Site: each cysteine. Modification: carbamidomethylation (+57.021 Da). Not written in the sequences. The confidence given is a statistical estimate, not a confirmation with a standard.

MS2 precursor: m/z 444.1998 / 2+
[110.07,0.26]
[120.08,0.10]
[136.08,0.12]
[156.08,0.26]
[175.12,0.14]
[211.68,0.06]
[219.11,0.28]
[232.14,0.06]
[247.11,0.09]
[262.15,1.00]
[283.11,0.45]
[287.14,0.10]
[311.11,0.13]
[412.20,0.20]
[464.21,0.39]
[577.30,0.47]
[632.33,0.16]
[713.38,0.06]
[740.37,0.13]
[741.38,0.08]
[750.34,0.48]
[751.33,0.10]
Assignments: {"175.12": "y1", "262.15": "y2", "464.21": "y4", "577.30": "y5", "740.37": "y6", "311.11": "b2", "247.11": "b2-CH4SO", "283.11": "a2", "412.20": "precursor-CH4SO^2", "136.08": "immonium Y"}
Possible sequences:
* M(+15.99)YLSDSR | confident
Formula: C36H58N10O14S
Calculated monoisotopic mass: 886.3855 Da
Error: -0.5 ppm
Cleavages seen: 5 of 6
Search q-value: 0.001
Protein match: Uromodulin (UMOD, P07911)
Species: Homo sapiens
Stretches of unproven order: S4-D5

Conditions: Sample species: Homo sapiens. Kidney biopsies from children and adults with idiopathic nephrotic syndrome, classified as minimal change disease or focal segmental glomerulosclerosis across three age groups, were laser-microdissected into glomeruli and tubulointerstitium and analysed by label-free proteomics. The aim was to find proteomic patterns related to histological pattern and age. Conditions of this sample: material: laser-microdissected kidney biopsy tissue (FFPE); clinical group: idiopathic nephrotic syndrome. The protease used was trypsin. Fragment spectra were generated by HCD and measured on Orbitrap Exploris 480.